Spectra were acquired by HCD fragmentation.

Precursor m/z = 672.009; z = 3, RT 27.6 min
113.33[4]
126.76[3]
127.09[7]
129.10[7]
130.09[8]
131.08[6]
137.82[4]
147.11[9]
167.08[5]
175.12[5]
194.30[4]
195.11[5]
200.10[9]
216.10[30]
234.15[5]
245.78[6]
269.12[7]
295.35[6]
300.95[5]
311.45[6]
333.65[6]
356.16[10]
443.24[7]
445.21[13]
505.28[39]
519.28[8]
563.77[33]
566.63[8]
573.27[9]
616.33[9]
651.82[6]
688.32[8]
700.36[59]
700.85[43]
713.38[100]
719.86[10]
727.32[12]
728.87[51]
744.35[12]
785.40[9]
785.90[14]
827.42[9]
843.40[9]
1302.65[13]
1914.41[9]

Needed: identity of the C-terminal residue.
Lysine, K.

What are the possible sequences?
ASSQALGPPSGPHNPPPSTSK
Confidence in the match: confident, 99%

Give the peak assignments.
129.10: y1-H2O, 130.09: y1-NH3, 131.08: a2, 147.11: y1, 195.11: int(PP), 200.10: int(QA), 216.10: int(SQ), 234.15: y2, 356.16: b4-H2O, 445.21: b5, 519.28: y5, 616.33: y6, 651.82: y13^2, 700.36: y14^2, 713.38: y7, 719.86: y15-H2O^2, 728.87: y15^2, 785.40: y16^2, 785.90: y16^2 isotope, 827.42: y8, 1302.65: y13

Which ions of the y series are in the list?
y1, y2, y5, y6, y7, y8, y13, y14, y15 and y16.